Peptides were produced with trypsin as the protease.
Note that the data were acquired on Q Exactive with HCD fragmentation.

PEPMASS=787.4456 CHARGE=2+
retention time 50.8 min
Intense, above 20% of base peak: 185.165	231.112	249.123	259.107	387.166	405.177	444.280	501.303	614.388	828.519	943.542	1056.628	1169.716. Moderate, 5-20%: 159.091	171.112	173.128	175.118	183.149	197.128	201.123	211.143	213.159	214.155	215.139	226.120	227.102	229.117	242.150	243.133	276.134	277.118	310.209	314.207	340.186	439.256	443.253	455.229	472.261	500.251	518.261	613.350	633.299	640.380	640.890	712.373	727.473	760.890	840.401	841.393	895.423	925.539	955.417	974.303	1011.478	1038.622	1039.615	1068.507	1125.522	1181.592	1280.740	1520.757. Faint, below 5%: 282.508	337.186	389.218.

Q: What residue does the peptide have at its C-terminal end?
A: Lysine (K).

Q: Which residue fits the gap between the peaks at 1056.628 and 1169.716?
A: The difference is 113.088, which corresponds to leucine or isoleucine (L/I), residue mass 113.084.

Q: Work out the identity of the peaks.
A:
444.280 y4
501.303 y5
614.388 y6
727.473 y7
828.519 y8
943.542 y9
1056.628 y10
1169.716 y11
277.118 b2
405.177 b3
518.261 b4
925.539 y9-18
1038.622 y10-18
1280.740 y12-17
640.380 y12-18^2
259.107 b2-18
387.166 b3-18
500.251 b4-18
249.123 a2
171.112 internal IG
173.128 internal SL-28
197.128 internal TL-18
201.123 internal SL
214.155 internal QI-28
215.139 internal TL
229.117 internal ID
242.150 internal QI
276.134 internal FQ
389.218 internal FQI
443.253 internal IIDT

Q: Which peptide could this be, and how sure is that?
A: EFQIIDTLIGPSLK
Confidence: high